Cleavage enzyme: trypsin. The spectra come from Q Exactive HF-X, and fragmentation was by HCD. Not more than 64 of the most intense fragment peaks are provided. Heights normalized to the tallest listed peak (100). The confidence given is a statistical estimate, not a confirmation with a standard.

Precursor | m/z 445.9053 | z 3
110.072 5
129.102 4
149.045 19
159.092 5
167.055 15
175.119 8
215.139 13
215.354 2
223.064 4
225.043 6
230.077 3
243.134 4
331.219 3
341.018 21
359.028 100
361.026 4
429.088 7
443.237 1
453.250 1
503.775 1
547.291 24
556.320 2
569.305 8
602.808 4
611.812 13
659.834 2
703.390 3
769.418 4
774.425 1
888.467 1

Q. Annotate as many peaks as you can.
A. 547.291: y9++, 215.139: a2, 611.812: y10++, 175.119: y1, 602.808: y10-H2O++, 243.134: b2, 331.219: y2, 703.390: y5-NH3, 556.320: y4-NH3, 453.250: y7++, 503.775: y8++, 443.237: y3-NH3, 888.467: y7-NH3, 774.425: y6-NH3

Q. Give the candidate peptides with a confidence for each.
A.
* LESTNAFLERR [near certain]

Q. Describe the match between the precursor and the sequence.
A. theoretical_mz=445.9054; error=-0.1 ppm.